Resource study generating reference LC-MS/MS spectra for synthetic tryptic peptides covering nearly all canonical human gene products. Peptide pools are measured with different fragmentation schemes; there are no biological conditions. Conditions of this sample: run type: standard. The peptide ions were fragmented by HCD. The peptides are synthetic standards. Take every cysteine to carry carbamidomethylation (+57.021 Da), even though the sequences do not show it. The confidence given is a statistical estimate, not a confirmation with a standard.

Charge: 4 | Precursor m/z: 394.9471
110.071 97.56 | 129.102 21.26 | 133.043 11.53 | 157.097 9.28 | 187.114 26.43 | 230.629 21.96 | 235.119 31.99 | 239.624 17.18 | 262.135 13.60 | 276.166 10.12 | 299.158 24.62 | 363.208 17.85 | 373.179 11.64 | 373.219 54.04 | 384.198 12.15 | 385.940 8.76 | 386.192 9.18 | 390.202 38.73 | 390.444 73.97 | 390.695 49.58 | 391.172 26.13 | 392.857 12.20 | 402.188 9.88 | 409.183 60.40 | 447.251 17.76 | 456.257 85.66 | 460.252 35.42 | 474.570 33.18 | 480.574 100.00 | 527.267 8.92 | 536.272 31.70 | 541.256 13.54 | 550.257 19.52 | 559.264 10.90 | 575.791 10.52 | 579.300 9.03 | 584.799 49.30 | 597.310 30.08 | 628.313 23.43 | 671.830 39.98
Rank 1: HPSSPCSVKHSPTR
Probability: 99%
PTMs: only the fixed ones; Formula: C65H105N23O21S; Calculated monoisotopic mass: 1575.7576 Da; Observed mass: 1575.759 Da; Residues whose order the peaks leave open: S7-V8, T13-R14
Assigned peaks: 480.574 -> y(13)+++, 110.071 -> Imm-H, 456.257 -> y(8)++, 390.444 -> prec-H2O++++, 409.183 -> b(4)+, 373.219 -> y(3)+, 390.695 -> prec-H2O++++ iso1, 584.799 -> y(10)++, 671.830 -> y(12)++, 390.202 -> y(10)+++, 460.252 -> y(4)+, 235.119 -> b(2)+, 536.272 -> y(9)++, 597.310 -> y(5)+, 187.114 -> y(3)++, 391.172 -> b(4)-H2O+, 299.158 -> y(5)++, 628.313 -> y(11)++, 230.629 -> y(4)++, 550.257 -> b(10)-H2O++, 363.208 -> y(6)++, 447.251 -> y(8)-H2O++, 373.179 -> b(10)+++, 133.043 -> Imm-C(cam), 559.264 -> b(10)++, 575.791 -> y(10)-H2O++, 276.166 -> y(2)+, 402.188 -> b(11)+++, 579.300 -> y(5)-H2O+, 527.267 -> y(9)-H2O++